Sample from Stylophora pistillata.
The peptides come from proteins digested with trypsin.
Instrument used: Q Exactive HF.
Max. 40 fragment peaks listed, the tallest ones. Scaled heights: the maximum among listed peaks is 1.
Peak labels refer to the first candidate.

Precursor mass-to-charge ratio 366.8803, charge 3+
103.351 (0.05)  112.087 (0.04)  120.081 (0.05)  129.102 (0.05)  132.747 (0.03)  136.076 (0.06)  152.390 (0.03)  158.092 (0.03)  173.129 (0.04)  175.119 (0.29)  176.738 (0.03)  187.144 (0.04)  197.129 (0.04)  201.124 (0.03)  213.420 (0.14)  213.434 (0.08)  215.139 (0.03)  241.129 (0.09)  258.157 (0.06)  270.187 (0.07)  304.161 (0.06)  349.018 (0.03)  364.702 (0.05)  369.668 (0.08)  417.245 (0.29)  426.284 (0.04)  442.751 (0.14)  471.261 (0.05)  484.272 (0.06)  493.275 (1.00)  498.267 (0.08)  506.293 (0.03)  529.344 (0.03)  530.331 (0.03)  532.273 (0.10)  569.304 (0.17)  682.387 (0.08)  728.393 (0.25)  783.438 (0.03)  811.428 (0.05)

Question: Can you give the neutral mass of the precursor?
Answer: Applying (m/z − 1.00728) × 3 yields 1097.619 Da.

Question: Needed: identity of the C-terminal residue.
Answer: Arginine (R)

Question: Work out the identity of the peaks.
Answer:
- immonium R-NH3, 112.09
- y1-NH3, 158.09
- y1, 175.12
- a2, 187.14
- b2-H2O, 197.13
- b2, 215.14
- internal TR, 258.16
- y2, 304.16
- y6^2, 364.70
- y3, 417.25
- y7^2, 442.75
- y8-H2O^2, 484.27
- y8^2, 493.28
- y4, 532.27
- b6, 682.39
- y6, 728.39

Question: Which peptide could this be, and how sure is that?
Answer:
1. LTRPVDLER (0.99)

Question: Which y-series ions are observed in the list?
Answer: y1, y2, y3, y4, y6, y7 and y8.